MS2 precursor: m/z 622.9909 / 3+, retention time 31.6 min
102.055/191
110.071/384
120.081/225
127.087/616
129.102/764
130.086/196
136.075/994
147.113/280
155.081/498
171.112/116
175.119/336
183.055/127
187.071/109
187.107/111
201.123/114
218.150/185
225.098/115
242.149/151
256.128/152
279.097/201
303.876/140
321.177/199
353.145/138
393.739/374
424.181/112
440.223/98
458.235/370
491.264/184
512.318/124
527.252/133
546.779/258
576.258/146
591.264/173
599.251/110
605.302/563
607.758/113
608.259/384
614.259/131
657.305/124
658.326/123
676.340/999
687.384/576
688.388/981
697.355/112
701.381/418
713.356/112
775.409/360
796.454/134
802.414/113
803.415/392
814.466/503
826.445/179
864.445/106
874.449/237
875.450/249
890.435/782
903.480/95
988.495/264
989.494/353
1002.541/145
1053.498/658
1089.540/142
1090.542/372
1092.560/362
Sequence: KKLDESIYDVAFHSSK, 99%
Modified residues: none | Elemental formula: C84H131N21O27 | Calculated monoisotopic mass: 1865.9523 Da | Mass error: -0.8 ppm | Share of listed intensity explained: 52% | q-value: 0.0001 | Protein: Striatin-3 (STRN3, Q13033) | Position in protein: 766-781 | Taxon: Homo sapiens | Residues whose order the peaks leave open: L3-S6
Explained peaks: {"E immonium": 102.055, "H immonium": 110.071, "F immonium": 120.081, "b2 2+": 129.102, "y1-NH3": 130.086, "Y immonium": 136.075, "y1": 147.113, "int VA": 171.112, "int SI": 201.123, "int HS": 225.098, "int YD": 279.097, "y3": 321.177, "y4-H2O": 440.223, "y4": 458.235, "y9 2+": 527.252, "b9 2+": 546.779, "y5": 605.302, "y6-H2O": 658.326, "y6": 676.340, "b6": 701.381, "y7": 775.409, "b7-H2O": 796.454, "b7": 814.466, "y8": 890.435, "y9": 1053.498, "b9": 1092.560}

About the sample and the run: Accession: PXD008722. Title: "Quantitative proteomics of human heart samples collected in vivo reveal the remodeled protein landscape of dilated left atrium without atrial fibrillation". Species sampled: Homo sapiens. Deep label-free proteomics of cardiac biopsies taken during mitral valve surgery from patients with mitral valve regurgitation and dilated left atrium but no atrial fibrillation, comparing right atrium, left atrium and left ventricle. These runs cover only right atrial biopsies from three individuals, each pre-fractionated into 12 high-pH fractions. Protein cleavage by trypsin. MS2 spectra: HCD, acquired on Q Exactive.